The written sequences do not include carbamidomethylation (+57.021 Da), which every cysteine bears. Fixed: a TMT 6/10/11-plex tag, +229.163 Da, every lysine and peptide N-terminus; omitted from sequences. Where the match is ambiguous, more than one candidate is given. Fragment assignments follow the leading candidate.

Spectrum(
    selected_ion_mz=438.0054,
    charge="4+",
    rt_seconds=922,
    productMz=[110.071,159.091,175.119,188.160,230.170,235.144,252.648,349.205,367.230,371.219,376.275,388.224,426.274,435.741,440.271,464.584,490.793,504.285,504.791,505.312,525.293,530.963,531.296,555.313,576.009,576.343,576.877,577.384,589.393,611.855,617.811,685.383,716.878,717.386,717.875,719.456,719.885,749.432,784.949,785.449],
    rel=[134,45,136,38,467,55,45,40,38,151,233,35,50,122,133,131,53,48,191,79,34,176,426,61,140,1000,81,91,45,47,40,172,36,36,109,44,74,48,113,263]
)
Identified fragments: 230.170 = intact tag; 376.275 = y(1); 504.791 = b(4)++; 371.219 = y(4)++; 440.271 = b(3)++; 435.741 = y(5)++; 555.313 = b(5)++; 611.855 = b(6)++
Candidates:
1) YKEETIEK, carrying a sodium ion in place of a proton (+21.982 Da) at an undetermined site [0.90]
Observed mass: 1747.992 Da

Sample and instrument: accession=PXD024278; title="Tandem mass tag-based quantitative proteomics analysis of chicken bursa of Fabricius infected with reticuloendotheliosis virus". Taxon: Gallus gallus. Recorded for this sample: strain: specific-pathogen-free chicken; material: bursa of Fabricius; fraction: 8. The digesting enzyme was trypsin. Instrument = Q Exactive Plus; fragmentation = HCD.